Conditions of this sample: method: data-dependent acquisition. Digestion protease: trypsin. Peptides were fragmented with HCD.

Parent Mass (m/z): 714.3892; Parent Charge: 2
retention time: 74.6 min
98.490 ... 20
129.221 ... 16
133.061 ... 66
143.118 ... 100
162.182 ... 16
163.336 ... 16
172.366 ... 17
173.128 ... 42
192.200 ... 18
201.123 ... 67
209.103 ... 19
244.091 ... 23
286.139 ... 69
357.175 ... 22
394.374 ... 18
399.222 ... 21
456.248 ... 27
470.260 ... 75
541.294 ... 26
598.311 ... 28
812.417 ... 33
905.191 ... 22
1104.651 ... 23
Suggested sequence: [Carbamidomethyl]-LDLAAGVDVQISLG
Assignment confidence: uncertain
Precursor neutral mass: 1426.764 Da
Marked peaks: a1 at 143.12 | internal IS-CO at 173.13 | internal IS at 201.12 | b2 at 286.14 | b3 at 399.22 | b4 at 470.26 | b5 at 541.29 | b6 at 598.31 | b8 at 812.42